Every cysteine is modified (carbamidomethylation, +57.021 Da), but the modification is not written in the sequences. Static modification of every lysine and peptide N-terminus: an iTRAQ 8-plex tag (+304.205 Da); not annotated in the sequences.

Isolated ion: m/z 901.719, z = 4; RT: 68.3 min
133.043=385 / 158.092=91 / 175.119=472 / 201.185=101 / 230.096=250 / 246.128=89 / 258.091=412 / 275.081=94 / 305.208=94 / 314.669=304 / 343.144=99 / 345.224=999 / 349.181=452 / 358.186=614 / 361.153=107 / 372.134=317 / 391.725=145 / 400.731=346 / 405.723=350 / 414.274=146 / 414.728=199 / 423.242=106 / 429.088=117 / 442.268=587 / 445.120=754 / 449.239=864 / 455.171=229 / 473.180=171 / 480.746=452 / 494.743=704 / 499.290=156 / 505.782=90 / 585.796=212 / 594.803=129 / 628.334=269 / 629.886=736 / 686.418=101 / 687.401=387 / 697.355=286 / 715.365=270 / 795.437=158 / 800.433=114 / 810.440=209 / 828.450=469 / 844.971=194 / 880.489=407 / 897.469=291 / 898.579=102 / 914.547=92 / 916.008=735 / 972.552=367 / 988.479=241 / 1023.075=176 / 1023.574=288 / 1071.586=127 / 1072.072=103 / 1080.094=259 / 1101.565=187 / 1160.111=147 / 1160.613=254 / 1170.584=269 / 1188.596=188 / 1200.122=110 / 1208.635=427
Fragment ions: 175.119 -> y1 +R; 345.224 -> y3 +VA; 686.418 -> y6 +LLD; 898.579 -> y8 +VI; 629.886 -> y11^2 +FGR; 687.401 -> y12^2 +D; 795.437 -> y14^2 +TD; 844.971 -> y15^2 +V; 880.489 -> y16^2 +A; 916.008 -> y17^2 +A; 972.552 -> y18^2 +L; 1023.075 -> y19^2 +T; 1080.094 -> y20^2 +N; 1160.111 -> y21^2 +C; 1208.635 -> y22^2 +P; 442.268 -> b1 +H; 499.290 -> b2 +G; 628.334 -> b3 +E; 314.669 -> b3^2; 715.365 -> b4 +S; 358.186 -> b4^2; 828.450 -> b5 +I; 414.728 -> b5^2; 988.479 -> b6 +C; 494.743 -> b6^2; 1101.565 -> b7 +L; 1188.596 -> b8 +S; 594.803 -> b8^2; 158.092 -> y1-NH3; 1071.586 -> y20-NH3^2; 1200.122 -> y22-NH3^2; 697.355 -> b4-H2O; 349.181 -> b4-H2O^2; 810.440 -> b5-H2O; 405.723 -> b5-H2O^2; 1170.584 -> b8-H2O; 585.796 -> b8-H2O^2; 414.274 -> a1; 1160.613 -> a8; 897.469 -> parent-NH3^4; 230.096 -> int. PC-CO; 258.091 -> int. PC; 275.081 -> int. CN; 343.144 -> int. SIC-H2O; 361.153 -> int. SIC; 372.134 -> int. PCN; 473.180 -> int. PCNT; 133.043 -> Imm-C(cam); 305.208 -> intact tag; 1023.574 -> y19^2 isotope; 1072.072 -> y20-NH3^2 isotope
Call: HGESICLSPCNTLAAVTDDFGRVILLDVAR
Confidence: very strong
Modified residues: only the fixed ones | Elemental formula: C148[13C]7H255N44[15N]O49S2 | Monoisotopic mass: 3602.8492 Da | Bonds covered: 22 of 29 | Observed mass: 3602.847 Da

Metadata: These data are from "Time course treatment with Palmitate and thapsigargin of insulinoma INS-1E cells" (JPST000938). In terms of species, the sample is from Rattus rattus. Conditions of this sample: material: INS-1E insulinoma cells; strain: INS-1E. Proteins were proteolysed with trypsin. Fragmentation: HCD; instrument: LTQ Orbitrap Velos.